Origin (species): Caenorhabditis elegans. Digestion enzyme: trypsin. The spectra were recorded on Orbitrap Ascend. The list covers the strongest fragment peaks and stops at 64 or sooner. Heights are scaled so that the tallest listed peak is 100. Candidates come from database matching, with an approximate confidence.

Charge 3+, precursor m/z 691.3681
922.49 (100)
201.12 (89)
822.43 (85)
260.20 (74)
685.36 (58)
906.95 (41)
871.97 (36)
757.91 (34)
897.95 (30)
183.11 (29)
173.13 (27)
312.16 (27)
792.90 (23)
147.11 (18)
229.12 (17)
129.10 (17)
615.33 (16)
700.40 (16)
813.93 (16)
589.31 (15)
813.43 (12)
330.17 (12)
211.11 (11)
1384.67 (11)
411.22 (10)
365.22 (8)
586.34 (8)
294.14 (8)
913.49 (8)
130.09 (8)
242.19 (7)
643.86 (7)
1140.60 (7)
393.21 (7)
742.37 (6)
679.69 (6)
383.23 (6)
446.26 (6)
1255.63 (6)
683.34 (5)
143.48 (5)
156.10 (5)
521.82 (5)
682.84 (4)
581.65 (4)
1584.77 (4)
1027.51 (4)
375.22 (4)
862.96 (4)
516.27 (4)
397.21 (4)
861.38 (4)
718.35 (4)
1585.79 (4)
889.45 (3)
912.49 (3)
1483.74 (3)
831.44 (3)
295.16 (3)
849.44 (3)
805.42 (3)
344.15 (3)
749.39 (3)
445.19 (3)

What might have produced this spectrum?
#1 EVTVEDLDEKRAQIADLK - confident

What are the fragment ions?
{"y1": 147.11, "y2": 260.20, "y3": 375.22, "y4": 446.26, "y9++": 521.82, "y10++": 586.34, "y11++": 643.86, "y12++": 700.40, "y13++": 757.91, "y14++": 822.43, "y15++": 871.97, "y15+++": 581.65, "y16++": 922.49, "y16+++": 615.33, "b2": 229.12, "b3": 330.17, "b15++": 849.44, "b16++": 906.95, "y1-H2O": 129.10, "y1-NH3": 130.09, "y2-H2O": 242.19, "y14-H2O++": 813.43, "y15-H2O++": 862.96, "y16-H2O++": 913.49, "b2-H2O": 211.11, "b3-H2O": 312.16, "b4-H2O": 411.22, "b16-H2O++": 897.95, "a2": 201.12, "precursor-H2O+++": 685.36, "VED internal": 344.15, "TVED internal": 445.19, "y14-H2O++ isotope": 813.93}